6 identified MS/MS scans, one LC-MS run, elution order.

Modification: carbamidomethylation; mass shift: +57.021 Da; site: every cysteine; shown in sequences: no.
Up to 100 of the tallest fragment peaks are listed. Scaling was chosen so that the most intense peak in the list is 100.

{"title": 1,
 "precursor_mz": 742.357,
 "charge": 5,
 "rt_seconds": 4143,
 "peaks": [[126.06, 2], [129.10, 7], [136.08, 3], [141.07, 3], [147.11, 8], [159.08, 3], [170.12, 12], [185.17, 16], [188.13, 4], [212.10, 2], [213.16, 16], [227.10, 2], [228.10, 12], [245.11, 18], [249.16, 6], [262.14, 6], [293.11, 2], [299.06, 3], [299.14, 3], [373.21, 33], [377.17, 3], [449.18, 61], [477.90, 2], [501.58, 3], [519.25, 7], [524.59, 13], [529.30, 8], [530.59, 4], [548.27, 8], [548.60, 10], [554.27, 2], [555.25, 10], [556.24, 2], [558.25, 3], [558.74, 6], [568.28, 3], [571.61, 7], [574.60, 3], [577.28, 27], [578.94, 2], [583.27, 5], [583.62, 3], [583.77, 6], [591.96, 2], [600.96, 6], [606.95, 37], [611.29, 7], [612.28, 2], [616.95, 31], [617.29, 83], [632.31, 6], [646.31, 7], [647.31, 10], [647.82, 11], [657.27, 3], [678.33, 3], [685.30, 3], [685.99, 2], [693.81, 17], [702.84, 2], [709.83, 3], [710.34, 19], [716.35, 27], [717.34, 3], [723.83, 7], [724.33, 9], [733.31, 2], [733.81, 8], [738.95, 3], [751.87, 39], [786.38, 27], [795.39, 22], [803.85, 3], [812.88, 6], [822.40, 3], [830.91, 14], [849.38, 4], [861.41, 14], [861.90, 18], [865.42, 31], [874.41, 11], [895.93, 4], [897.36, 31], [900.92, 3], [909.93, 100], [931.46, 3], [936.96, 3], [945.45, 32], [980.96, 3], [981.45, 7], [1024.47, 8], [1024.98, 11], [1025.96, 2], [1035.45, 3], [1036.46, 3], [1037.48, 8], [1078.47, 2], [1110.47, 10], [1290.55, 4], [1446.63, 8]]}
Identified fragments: 147.11: y1, 373.21: y3, 529.30: y5, 812.88: y14++, 861.41: y15++, 574.60: y15+++, 980.96: y18++, 1024.47: y19++, 519.25: b10++, 583.77: b11++, 632.31: b12++, 716.35: b14++, 477.90: b14+++, 751.87: b15++, 501.58: b15+++, 795.39: b16++, 530.59: b16+++, 830.91: b17++, 554.27: b17+++, 874.41: b18++, 583.27: b18+++, 909.93: b19++, 606.95: b19+++, 945.45: b20++, 822.40: b25+++, 129.10: y1-H2O, 981.45: y9-H2O, 1110.47: y10-H2O, 556.24: y10-NH3++, 786.38: b16-H2O++, 865.42: b18-H2O++, 900.92: b19-H2O++, 936.96: b20-NH3++, 738.95: p-NH3^5, 141.07: internal AS-H2O, 159.08: internal AS, 227.10: internal EP, 861.90: y15++ isotope
Candidate: AAPGPRRSEDEPPAASASAAPPPQRDEEEPDGVPEK (confidence 90%)
PTMs: none | Theoretical neutral mass: 3706.7459 Da | Observed mass: 3706.749 Da | Residues the ladder does not order: A1-D10, P13-A14, P23-R25, D26-D31, G32-V33, P34-E35

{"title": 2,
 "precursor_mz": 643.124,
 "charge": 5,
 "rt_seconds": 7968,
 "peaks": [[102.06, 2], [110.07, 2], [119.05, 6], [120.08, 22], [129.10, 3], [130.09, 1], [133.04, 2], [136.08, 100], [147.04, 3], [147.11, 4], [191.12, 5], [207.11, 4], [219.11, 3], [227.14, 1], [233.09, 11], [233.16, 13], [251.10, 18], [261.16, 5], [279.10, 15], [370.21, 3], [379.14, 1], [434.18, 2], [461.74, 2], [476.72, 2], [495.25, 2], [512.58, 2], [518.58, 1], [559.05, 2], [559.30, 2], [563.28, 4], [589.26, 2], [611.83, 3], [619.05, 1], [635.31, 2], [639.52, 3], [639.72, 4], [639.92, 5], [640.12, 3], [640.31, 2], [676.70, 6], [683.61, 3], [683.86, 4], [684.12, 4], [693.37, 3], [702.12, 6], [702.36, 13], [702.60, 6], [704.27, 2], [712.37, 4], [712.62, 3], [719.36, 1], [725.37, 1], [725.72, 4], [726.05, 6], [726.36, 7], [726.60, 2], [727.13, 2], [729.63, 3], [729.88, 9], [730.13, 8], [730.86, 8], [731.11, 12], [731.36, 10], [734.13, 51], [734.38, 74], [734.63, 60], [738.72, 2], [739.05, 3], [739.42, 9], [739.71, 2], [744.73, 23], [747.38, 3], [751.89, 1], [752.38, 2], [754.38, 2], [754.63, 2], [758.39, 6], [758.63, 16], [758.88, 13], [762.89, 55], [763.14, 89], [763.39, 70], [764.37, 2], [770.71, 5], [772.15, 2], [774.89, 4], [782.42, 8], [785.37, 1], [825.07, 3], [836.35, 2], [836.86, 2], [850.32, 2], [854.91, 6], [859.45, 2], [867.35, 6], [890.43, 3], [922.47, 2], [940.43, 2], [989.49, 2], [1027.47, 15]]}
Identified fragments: 147.11: y1, 739.42: y6, 370.21: y6++, 676.70: y17+++, 725.72: y18+++, 744.73: y19+++, 782.42: y20+++, 279.10: b2, 867.35: b7, 434.18: b7++, 825.07: b21+++, 129.10: y1-H2O, 130.09: y1-NH3, 850.32: b7-NH3, 251.10: a2, 639.52: p-H2O^5, 639.72: p-NH3^5, 102.06: Imm-E, 110.07: Imm-H, 120.08: Imm-F, 136.08: Imm-Y, 639.92: p-NH3^5 isotope, 640.12: p-NH3^5 2nd isotope, 726.05: y18+++ isotope
Candidate: YDSDRTELGFTNYIRALREGDHERLGK (confidence 90%)
PTMs: none | Theoretical neutral mass: 3210.5806 Da | Observed mass: 3210.584 Da | Residues the ladder does not order: Y1-D2, S3-E7, T11-D21, H22-G26

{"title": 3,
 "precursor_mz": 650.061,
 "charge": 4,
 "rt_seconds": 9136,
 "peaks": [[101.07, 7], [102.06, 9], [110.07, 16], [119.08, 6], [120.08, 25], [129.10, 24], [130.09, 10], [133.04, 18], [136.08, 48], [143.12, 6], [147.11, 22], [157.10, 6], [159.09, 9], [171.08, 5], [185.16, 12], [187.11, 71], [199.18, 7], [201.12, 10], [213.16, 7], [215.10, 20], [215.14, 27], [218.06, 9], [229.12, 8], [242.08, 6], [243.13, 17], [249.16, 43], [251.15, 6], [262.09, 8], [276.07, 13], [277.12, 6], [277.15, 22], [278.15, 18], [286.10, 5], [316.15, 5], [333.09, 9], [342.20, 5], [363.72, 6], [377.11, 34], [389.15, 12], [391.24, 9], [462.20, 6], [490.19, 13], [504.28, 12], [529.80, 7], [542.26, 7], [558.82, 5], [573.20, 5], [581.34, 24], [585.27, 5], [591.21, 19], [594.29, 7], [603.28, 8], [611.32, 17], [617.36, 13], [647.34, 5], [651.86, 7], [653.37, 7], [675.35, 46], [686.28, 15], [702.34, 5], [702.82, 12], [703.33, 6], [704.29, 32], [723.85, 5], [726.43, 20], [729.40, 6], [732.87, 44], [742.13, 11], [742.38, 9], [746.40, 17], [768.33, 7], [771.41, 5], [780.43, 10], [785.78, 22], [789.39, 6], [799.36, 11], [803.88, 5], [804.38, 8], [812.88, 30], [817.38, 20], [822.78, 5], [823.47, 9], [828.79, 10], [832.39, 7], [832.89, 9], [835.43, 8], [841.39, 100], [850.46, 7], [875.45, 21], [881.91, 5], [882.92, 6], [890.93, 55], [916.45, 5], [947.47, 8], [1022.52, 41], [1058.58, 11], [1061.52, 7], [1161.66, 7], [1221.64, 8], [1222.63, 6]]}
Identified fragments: 147.11: y1, 278.15: y2, 391.24: y3, 1058.58: y9, 529.80: y9++, 1221.64: y10, 611.32: y10++, 675.35: y12++, 732.87: y13++, 812.88: y14++, 542.26: y14+++, 841.39: y15++, 890.93: y16++, 594.29: y16+++, 947.47: y17++, 1061.52: y19++, 215.10: b2, 316.15: b3, 591.21: b5, 704.29: b6, 817.38: b7, 916.45: b8, 129.10: y1-H2O, 130.09: y1-NH3, 803.88: y14-H2O++, 804.38: y14-NH3++, 832.39: y15-H2O++, 573.20: b5-H2O, 686.28: b6-H2O, 799.36: b7-H2O, 187.11: a2, 789.39: a7, 157.10: internal VG, 185.16: internal IV-CO, 201.12: internal VT, 213.16: internal IV, 218.06: internal GC, 229.12: internal DL, 251.15: internal HL, 262.09: internal TC, 276.07: internal CD, 333.09: internal GCD, 342.20: internal DLI, 377.11: internal TCD, 389.15: internal CDL, 490.19: internal TCDL, 110.07: Imm-H, 133.04: Imm-C(cam), 136.08: Imm-Y, 832.89: y15-H2O++ isotope
Candidate: DVTCDLIVGCDGAYSTVRSHLMK (confidence 99%)
PTMs: only the fixed ones | Theoretical neutral mass: 2596.2084 Da | Observed mass: 2596.215 Da | Residues the ladder does not order: D1-V2, G12-A13, S15-H20

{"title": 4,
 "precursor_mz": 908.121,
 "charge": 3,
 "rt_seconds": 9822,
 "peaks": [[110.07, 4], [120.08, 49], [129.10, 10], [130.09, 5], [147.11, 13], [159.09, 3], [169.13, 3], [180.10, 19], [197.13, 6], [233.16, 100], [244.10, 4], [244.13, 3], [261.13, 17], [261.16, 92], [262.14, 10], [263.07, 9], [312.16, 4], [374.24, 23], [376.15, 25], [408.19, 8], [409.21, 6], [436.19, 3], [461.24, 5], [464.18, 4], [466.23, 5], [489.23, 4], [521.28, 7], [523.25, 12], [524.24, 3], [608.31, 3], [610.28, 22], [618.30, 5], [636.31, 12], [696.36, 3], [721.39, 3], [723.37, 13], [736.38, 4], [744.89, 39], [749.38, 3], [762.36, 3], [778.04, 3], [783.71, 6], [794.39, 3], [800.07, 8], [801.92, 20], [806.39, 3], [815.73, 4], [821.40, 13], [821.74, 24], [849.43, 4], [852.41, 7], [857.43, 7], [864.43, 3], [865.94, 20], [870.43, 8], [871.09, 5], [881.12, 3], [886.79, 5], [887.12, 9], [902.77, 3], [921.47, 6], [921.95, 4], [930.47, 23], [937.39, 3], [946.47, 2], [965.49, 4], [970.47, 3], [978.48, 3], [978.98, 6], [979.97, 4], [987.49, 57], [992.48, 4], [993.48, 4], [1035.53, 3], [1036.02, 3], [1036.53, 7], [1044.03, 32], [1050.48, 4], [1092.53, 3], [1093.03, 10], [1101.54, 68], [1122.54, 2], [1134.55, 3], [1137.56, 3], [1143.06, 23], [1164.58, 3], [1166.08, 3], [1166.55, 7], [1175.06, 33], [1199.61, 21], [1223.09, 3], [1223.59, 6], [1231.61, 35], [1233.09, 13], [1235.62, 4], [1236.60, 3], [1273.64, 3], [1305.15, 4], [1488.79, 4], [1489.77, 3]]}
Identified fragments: 147.11: y1, 262.14: y2, 409.21: y3, 466.23: y4, 523.25: y5, 610.28: y6, 723.37: y7, 852.41: y8, 965.49: y9, 1036.53: y10, 1164.58: y11, 1235.62: y12, 696.36: y13++, 1488.79: y14, 744.89: y14++, 801.92: y15++, 865.94: y16++, 930.47: y17++, 987.49: y18++, 1044.03: y19++, 1101.54: y20++, 1175.06: y21++, 783.71: y21+++, 1231.61: y22++, 821.40: y22+++, 1305.15: y23++, 261.16: b2, 374.24: b3, 521.28: b4, 636.31: b5, 749.38: b6, 992.48: b8, 129.10: y1-H2O, 130.09: y1-NH3, 244.13: y2-H2O, 736.38: y14-NH3++, 857.43: y16-NH3++, 921.47: y17-H2O++, 921.95: y17-NH3++, 978.48: y18-H2O++, 978.98: y18-NH3++, 1092.53: y20-H2O++, 1093.03: y20-NH3++, 1143.06: y21-CH4SO++, 1166.55: y21-NH3++, 1199.61: y22-CH4SO++, 1223.09: y22-NH3++, 618.30: b5-H2O, 870.43: b15-H2O++, 233.16: a2, 608.31: a5, 721.39: a6, 886.79: p-CH4SO+++, 261.13: internal LM[Oxidation], 263.07: internal M[Oxidation]D, 376.15: internal LM[Oxidation]D, 408.19: internal FLM[Oxidation], 489.23: internal LM[Oxidation]DL, 120.08: Imm-F, 821.74: y22+++ isotope, 887.12: p-CH4SO+++ isotope, 993.48: b8 isotope, 1223.59: y22-NH3++ isotope
Candidate: IFLM[Oxidation]DLNEQNPRAQALEISGGFDK (confidence 99%)
PTMs: oxidation on M4 | Theoretical neutral mass: 2721.3432 Da | Observed mass: 2721.341 Da | Residues the ladder does not order: none

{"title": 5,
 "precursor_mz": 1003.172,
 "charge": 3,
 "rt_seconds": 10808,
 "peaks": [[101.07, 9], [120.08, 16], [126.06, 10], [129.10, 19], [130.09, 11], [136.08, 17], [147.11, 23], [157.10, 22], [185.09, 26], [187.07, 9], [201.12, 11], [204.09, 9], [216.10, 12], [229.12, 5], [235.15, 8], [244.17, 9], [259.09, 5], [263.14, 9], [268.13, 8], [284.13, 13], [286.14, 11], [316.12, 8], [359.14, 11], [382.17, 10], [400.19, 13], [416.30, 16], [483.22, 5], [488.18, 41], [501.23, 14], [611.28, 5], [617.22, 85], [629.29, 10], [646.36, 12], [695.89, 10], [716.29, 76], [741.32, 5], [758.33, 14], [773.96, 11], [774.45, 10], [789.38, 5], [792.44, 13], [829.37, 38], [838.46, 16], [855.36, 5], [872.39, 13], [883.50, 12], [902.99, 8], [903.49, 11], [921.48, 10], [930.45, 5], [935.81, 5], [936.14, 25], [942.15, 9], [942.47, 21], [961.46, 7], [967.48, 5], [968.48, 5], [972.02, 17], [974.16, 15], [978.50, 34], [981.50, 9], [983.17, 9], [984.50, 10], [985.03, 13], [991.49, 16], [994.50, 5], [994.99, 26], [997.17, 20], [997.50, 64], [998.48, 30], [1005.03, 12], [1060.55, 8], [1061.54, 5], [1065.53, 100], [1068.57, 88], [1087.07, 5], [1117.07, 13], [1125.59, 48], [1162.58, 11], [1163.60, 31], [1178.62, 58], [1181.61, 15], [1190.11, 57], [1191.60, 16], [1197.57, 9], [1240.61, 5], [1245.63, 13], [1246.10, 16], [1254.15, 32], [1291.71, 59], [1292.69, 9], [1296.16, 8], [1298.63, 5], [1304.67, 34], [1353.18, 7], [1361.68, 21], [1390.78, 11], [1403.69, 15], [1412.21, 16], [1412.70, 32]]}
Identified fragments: 147.11: y1, 773.96: y12++, 838.46: y13++, 902.99: y14++, 1068.57: y17++, 1125.59: y18++, 1190.11: y19++, 1254.15: y20++, 1304.67: y21++, 1361.68: y22++, 1412.21: y23++, 974.16: y24+++, 185.09: b2, 286.14: b3, 400.19: b4, 501.23: b5, 629.29: b6, 758.33: b7, 872.39: b8, 129.10: y1-H2O, 130.09: y1-NH3, 1117.07: y18-NH3++, 1181.61: y19-NH3++, 1245.63: y20-NH3++, 1296.16: y21-NH3++, 1353.18: y22-NH3++, 1403.69: y23-NH3++, 268.13: b3-H2O, 382.17: b4-H2O, 483.22: b5-H2O, 611.28: b6-H2O, 741.32: b7-NH3, 855.36: b8-NH3, 157.10: a2, 997.17: p-H2O+++, 997.50: p-NH3+++, 101.07: Imm-Q, 136.08: Imm-Y, 903.49: y14++ isotope, 1412.70: y23++ isotope
Candidate: SPTNTQENPAYEEYIRPLLQSWRSK (confidence 99%)
PTMs: none | Theoretical neutral mass: 3006.4835 Da | Observed mass: 3006.494 Da | Residues the ladder does not order: P9-Y11, Y14-S24

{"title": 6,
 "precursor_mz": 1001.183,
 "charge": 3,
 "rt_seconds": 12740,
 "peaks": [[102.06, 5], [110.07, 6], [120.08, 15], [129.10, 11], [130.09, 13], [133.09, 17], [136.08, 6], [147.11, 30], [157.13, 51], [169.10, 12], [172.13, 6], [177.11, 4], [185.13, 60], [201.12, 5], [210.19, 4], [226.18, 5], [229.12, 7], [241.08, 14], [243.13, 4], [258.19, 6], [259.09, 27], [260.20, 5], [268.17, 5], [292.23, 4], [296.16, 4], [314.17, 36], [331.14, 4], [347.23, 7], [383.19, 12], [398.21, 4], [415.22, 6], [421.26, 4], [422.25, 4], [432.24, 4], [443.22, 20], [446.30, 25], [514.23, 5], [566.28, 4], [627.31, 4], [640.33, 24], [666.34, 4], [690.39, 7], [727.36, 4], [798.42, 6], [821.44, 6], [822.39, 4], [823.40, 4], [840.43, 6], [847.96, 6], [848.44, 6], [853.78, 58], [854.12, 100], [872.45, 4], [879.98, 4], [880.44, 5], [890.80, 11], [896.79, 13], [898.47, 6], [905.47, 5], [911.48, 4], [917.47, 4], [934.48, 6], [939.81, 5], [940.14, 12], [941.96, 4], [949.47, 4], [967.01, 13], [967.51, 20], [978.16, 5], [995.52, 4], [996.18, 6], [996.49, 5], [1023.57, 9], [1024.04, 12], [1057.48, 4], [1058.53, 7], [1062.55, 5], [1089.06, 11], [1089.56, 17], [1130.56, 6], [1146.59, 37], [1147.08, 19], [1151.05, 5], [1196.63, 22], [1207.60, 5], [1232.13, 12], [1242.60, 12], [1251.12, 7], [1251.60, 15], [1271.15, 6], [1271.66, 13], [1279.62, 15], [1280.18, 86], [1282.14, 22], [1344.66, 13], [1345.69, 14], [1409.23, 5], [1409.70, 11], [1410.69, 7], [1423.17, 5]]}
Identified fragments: 147.11: y1, 260.20: y2, 347.23: y3, 446.30: y4, 690.39: y12++, 798.42: y14++, 847.96: y15++, 898.47: y16++, 967.01: y17++, 1023.57: y18++, 1089.06: y19++, 1146.59: y20++, 1280.18: y23++, 1344.66: y24++, 1409.23: y25++, 939.81: y25+++, 185.13: b2, 314.17: b3, 443.22: b4, 129.10: y1-H2O, 130.09: y1-NH3, 1271.15: y23-H2O++, 1271.66: y23-NH3++, 296.16: b3-H2O, 996.49: b18-NH3++, 157.13: a2, 415.22: a4, 995.52: p-NH3+++, 169.10: internal PA, 201.12: internal TV, 241.08: internal EE-H2O, 243.13: internal LE, 259.09: internal EE, 268.17: internal PAV, 383.19: internal PAVD, 514.23: internal PAVDM, 627.31: internal PAVDML, 102.06: Imm-E, 110.07: Imm-H, 120.08: Imm-F, 967.51: y17++ isotope, 1089.56: y19++ isotope
Candidate: ALEEPAVDMLHTVTDMVRLAFTDVSIK (confidence 99%)
PTMs: none | Theoretical neutral mass: 3000.5300 Da | Observed mass: 3000.527 Da | Residues the ladder does not order: A1-L2, P5-V7, T14-D15, M16-D23

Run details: The specimen is from Homo sapiens. The peptides result from digestion with trypsin. The peptide ions were fragmented by HCD.